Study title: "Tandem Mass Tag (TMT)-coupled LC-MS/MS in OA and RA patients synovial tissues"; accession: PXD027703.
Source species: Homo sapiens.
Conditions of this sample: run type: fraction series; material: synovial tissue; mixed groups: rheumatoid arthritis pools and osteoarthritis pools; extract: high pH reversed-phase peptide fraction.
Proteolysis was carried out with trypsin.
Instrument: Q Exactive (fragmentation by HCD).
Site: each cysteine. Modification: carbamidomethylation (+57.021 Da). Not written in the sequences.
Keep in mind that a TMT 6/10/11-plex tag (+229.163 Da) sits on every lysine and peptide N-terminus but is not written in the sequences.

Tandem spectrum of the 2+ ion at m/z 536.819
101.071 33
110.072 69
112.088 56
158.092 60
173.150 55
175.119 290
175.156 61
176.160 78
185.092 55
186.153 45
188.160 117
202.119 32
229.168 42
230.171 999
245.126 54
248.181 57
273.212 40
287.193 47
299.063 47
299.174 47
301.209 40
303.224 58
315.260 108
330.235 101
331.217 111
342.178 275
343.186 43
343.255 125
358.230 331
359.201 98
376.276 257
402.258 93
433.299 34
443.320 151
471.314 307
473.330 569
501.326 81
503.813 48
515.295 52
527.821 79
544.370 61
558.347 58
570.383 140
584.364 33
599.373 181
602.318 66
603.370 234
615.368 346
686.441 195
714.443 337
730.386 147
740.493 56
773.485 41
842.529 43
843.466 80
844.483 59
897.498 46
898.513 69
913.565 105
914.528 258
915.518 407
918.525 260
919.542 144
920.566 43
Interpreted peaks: 175.12: y1+ +R, 359.20: y3+ +PS, 515.30: y5+ +GV, 730.39: y7+ +QS, 343.26: b1+ +L, 471.31: b2+ +Q, 558.35: b3+ +S, 615.37: b4+ +G, 714.44: b5+ +V, 158.09: y1-NH3+, 245.13: y2-NH3+, 342.18: y3-NH3+, 315.26: a1+, 443.32: a2+, 686.44: a5+, 527.82: prec-H2O++, 101.07: Q immonium, 112.09: R-NH3 immonium, 230.17: intact tag
Top hit: LQSGVPSR (98%)
PTMs: only the fixed ones | Calculated mass: 1071.6239 Da | Matched intensity: 44% | Bonds covered: 6 of 7 | Specificity: one end was not made by the enzyme | Residues whose order the peaks leave open: P6-S7